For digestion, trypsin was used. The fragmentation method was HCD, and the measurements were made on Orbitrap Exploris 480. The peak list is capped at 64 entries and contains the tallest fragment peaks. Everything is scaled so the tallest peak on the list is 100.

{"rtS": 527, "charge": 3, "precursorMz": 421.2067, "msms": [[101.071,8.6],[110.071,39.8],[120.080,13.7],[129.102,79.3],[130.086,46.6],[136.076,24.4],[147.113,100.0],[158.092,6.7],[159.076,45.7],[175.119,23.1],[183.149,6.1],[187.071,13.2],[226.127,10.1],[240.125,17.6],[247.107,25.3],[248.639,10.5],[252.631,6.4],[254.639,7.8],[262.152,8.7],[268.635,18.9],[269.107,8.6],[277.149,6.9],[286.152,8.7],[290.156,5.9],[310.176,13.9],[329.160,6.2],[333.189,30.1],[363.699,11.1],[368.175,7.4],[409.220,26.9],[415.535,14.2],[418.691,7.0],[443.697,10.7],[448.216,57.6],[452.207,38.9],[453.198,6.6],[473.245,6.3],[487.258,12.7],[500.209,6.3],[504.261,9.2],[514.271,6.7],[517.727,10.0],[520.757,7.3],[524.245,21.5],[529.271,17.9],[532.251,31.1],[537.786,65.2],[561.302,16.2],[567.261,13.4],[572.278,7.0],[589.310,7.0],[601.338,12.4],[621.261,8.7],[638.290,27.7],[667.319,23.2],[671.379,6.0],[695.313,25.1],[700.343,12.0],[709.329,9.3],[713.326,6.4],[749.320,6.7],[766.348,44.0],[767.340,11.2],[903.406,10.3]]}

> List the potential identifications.
KVMHGANDFSR (probable)

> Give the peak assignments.
y1 175.119
y2 262.152
y3 409.220
y4 524.245
y5 638.290
y6 709.329
y7 766.348
y8 903.406
y8++ 452.207
y9++ 517.727
y10++ 567.261
b4++ 248.639
b5++ 277.149
y1-NH3 158.092
y5-NH3 621.261
y7-NH3 749.320
y8-NH3++ 443.697
b4-NH3++ 240.125
b5-NH3++ 268.635
b8-NH3++ 418.691
p-NH3+++ 415.535
internal VMH 368.175
immonium H 110.071
immonium F 120.080

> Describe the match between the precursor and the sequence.
The m/z calculates to 421.2084, so the error is -4.0 ppm.